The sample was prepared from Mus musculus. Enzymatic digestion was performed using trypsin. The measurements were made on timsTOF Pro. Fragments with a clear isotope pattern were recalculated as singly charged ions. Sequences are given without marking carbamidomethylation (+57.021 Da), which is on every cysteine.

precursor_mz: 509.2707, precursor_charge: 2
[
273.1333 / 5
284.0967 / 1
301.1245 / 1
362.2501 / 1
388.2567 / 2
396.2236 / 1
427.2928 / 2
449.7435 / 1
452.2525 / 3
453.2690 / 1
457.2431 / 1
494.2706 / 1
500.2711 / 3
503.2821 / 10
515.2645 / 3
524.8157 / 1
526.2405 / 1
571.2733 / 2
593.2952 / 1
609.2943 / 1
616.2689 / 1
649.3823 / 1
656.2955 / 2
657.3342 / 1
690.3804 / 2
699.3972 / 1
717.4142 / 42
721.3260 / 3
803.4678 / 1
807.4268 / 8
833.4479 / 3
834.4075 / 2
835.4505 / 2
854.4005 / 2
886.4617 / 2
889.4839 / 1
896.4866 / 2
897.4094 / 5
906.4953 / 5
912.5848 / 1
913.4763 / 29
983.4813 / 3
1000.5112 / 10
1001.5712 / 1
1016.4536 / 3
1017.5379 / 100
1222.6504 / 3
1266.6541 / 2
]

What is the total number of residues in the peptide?
8 amino acid residues.

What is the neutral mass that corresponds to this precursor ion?
With 1.00728 as the proton mass, (m/z − 1.00728) × 2 = 1016.527 Da.

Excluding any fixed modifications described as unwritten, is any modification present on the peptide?
Yes. Reportable: hydroxyisobutyrylation on K3.

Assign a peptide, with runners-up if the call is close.
#1 NWK[+86.0368]DAGLK - 90%

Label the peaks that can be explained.
m/z 388.26: y4
m/z 503.28: y5 +D
m/z 717.41: y6 +K[+86.0368]
m/z 452.25: y7++ +W
m/z 301.12: b2 +NW
m/z 515.26: b3 +K[+86.0368]
m/z 699.40: y6-H2O
m/z 886.46: y7-NH3
m/z 854.40: b7-NH3
m/z 273.13: a2
m/z 500.27: precursor-H2O++
m/z 1017.54: precursor

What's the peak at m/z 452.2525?
The signal at m/z 452.2525 corresponds to y7++, namely the last 7 residues (WKDAGLK), charge 2+.

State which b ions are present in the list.
b2 and b3.